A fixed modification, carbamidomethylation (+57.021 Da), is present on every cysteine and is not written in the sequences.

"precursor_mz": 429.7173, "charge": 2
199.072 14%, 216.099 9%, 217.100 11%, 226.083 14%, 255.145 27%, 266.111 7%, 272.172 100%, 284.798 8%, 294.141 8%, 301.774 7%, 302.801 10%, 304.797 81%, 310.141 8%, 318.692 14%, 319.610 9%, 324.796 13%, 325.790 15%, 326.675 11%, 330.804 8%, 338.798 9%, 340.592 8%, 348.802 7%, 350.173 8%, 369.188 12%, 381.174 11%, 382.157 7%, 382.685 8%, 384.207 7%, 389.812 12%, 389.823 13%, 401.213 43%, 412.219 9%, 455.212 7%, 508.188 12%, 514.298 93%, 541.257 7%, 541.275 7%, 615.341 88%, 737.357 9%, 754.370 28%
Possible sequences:
  NETLEPR, probability 99%
Chemical formula: C35H59N11O14
Calculated mass: 857.4243 Da
Precursor error: -4.9 ppm
Intensity explained: 48%
Cleavages seen: 4 of 6
Source protein: NLR family pyrin domain containing 14 (NLRP14, A0A3Q1LRH3)
Taxon: Bos taurus
Neutral mass: 857.420 Da
Order taken from the database: N1-E2, P6-R7
Peak annotations: 272.172 [y2] | 401.213 [y3] | 514.298 [y4] | 615.341 [y5] | 255.145 [y2-NH3] | 226.083 [b2-H2O] | 216.099 [a2]

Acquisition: Origin (species): Bos taurus. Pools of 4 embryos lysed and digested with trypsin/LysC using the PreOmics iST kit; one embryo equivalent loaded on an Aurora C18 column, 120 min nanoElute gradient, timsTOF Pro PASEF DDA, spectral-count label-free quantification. Sample conditions: material: pool of 4 embryos; time: 8-12 cell stage. The enzyme used for digestion was trypsin. The experiment used timsTOF as its mass spectrometer.